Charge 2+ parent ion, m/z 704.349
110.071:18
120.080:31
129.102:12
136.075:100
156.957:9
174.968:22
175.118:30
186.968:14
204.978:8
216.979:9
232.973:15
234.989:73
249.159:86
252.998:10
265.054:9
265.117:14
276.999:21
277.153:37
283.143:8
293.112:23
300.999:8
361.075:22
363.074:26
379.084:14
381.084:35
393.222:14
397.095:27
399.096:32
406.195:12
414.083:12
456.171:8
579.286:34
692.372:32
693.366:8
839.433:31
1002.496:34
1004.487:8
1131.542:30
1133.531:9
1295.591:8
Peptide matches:
1. IYEYFLGEFAR 0.99
Mods: none
Molecular formula: C69H94N14O18
Calculated monoisotopic mass: 1406.6871 Da
Share of listed intensity explained: 54%
Backbone bonds with an ion: 7 of 10
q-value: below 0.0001
Protein match: site-specific DNA-methyltransferase (adenine-specific) (NITMOv2_1459, A0A0K2GA90)
What each peak is:
imm. F 120.08
imm. Y 136.08
y1 175.12
a2 249.16
internal-YE-CO 265.12
b2 277.15
internal-YE 293.11
y3 393.22
b3 406.20
internal-YEY 456.17
y5 579.29
y6 692.37
y7 839.43
y8 1002.50
y9 1131.54

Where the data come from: Sample species: Nitrospira moscoviensis. Recorded for this sample: run type: fraction series; strain: M-1; genome: NZ_CP011801.1; material: cells; medium: NOB mineral salts medium with nitrite; setting: membrane bioreactor, steady state; extract: soluble protein fraction, high pH reversed-phase fractionated; fraction: high pH fraction 8. The enzyme used for digestion was trypsin. Acquired on Q Exactive.